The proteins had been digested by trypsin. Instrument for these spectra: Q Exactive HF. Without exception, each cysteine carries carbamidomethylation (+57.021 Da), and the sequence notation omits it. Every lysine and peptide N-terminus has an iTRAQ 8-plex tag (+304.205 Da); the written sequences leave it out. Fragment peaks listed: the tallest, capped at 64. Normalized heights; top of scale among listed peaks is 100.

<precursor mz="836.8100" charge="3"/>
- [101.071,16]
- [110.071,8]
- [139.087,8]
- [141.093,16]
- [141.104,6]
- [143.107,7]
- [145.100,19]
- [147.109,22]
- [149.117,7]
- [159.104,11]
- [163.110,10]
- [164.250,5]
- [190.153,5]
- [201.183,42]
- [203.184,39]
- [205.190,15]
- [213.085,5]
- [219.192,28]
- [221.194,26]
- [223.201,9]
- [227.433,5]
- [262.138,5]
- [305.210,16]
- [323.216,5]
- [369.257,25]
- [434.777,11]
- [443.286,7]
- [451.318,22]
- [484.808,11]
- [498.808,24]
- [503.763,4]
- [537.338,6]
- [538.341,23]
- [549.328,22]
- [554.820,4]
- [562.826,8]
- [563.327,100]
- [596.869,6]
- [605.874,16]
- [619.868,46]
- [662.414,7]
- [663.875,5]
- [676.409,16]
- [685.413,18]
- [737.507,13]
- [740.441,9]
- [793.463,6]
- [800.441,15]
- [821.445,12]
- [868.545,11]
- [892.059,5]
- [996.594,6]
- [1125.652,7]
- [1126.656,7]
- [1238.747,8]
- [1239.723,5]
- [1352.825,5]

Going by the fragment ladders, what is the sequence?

Charge 3+ and m/z 836.8100 put the neutral mass of the precursor at 2507.408 Da.

Start at 19.018 (water plus a proton) and follow the y series from the C-terminus:
y1 451.318: +432.300 = K(+304.21)
y2 538.341: +87.023 = S
y3 685.413: +147.072 = F
y4 800.441: +115.028 = D
Subtracting the last y ion from MH+: 1707.97 = a gap that this step does not resolve

b series | from N-terminus | start H+ (1.007):
b1 737.507: +736.500 = K(+304.21) with the terminal +304.21
b2 868.545: +131.038 = M
b3 996.594: +128.049 = Q
b4 1125.652: +129.058 = E

Across the two ladders, b 1125.652 to the complement of y 800.441: 583.33 = a gap that this step does not resolve

From these steps alone: KMQE{583.33}DFSK.

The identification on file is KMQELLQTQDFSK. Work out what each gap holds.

- LLQTQ: calculated 583.333, observed 583.33
Calculated mass 2507.419 Da; observed 2507.408 Da.

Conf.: 99%
Peak annotations:
451.318,y1+
538.341,y2+
685.413,y3+
800.441,y4+
737.507,b1+
369.257,b1++
868.545,b2+
434.777,b2++
996.594,b3+
498.808,b3++
1125.652,b4+
563.327,b4++
619.868,b5++
676.409,b6++
740.441,b7++
554.820,b4-NH3++
101.071,Q immonium
305.210,tag ion
1126.656,b4+ isotope